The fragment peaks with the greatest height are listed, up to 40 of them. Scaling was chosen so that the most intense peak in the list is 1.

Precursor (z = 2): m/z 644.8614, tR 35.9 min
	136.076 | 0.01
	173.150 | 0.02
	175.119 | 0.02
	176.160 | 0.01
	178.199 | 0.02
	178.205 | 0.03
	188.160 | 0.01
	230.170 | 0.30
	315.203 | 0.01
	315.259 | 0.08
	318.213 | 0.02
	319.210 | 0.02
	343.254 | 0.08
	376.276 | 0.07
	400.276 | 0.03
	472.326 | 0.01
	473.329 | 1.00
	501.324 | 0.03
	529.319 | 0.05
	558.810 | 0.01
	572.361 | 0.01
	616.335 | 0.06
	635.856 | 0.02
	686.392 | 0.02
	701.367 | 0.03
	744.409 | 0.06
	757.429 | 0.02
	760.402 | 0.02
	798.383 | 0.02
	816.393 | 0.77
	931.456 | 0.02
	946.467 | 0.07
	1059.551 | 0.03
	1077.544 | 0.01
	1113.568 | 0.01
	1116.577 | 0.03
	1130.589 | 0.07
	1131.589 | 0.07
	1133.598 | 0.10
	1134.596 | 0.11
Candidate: [+229.1629]-IGEDGDPK[+229.1629]
Certainty: 0.99
Measured neutral mass: 1287.708 Da | Residues the ladder does not order: D4-G5
Peak assignments: {"473.329": "y2", "816.393": "b6", "230.170": "tag ion", "315.259": "a1", "343.254": "b1", "946.467": "y7", "376.276": "y1", "529.319": "b3", "400.276": "b2", "501.324": "a3", "701.367": "b5", "635.856": "prec-H2O++", "760.402": "y5", "798.383": "b6-H2O"}

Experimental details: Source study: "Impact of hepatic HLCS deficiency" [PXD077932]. Sample species: Mus musculus. The sample: run type: fraction series; material: liver; genotype: Hlcs floxed; time: 24 h fasted; tmt mix: eGFP-injected control and iCre-injected Hlcs liver knockout; fraction: 19. The proteins were cleaved with trypsin. The spectra come from Orbitrap Fusion Lumos, and fragmentation was by HCD.